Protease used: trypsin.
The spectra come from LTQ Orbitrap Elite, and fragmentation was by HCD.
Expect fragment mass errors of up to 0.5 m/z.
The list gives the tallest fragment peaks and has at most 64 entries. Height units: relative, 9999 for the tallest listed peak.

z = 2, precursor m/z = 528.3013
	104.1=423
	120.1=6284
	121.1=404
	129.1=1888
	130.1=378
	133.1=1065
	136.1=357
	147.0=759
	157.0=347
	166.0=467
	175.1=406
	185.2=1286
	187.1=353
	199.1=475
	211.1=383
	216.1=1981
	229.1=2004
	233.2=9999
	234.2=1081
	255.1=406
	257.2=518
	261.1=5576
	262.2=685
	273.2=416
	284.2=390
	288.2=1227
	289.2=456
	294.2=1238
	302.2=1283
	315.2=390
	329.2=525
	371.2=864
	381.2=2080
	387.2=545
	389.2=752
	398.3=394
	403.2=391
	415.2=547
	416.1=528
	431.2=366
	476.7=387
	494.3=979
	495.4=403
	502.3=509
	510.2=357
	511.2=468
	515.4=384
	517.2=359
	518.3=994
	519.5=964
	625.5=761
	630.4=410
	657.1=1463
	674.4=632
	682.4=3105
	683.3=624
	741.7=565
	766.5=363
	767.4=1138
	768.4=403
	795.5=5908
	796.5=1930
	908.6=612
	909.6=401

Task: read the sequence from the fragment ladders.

The precursor m/z of 528.3013 at charge 2+ translates to a neutral mass of 1054.588 Da.

y-ion ladder, read starting at the C-terminus, from H2O plus a proton (19.018):
y1 166.0: +147.0 = F
y2 294.2: +128.2 = K/Q
y3 381.2: +87.0 = S
y4 494.3: +113.1 = L/I
y5 625.5: +131.2 = M
y6 682.4: +56.9 = G
y7 795.5: +113.1 = L/I
y8 908.6: +113.1 = L/I
Interval from the last y ion to the full peptide (MH+): 147.0 = F

b-ion ladder, read starting at the N-terminus, from a single proton (1.007):
b2 261.1: +260.1 = a gap that may be E + M, or F + L/I, or L/I + M(+15.99), or P + Y (this step gives no order)
b4 431.2: +170.1 = a gap that may be A + V, or G + L/I (this step gives no order)

We match the spectrum to FLLGMISKF, calculated mass 1054.589 Da. Telling L from I or K from Q takes more than these masses.

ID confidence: very high, 99%
Marked peaks: {"166.0": "y1 +F", "294.2": "y2 +K", "381.2": "y3 +S", "494.3": "y4 +I", "625.5": "y5 +M", "682.4": "y6 +G", "795.5": "y7 +L", "398.3": "y7++", "908.6": "y8 +L", "261.1": "b2 +FL", "431.2": "b4 +LG", "233.2": "a2", "403.2": "a4", "104.1": "imm M", "495.4": "y4 13C", "683.3": "y6 13C", "796.5": "y7 13C", "909.6": "y8 13C"}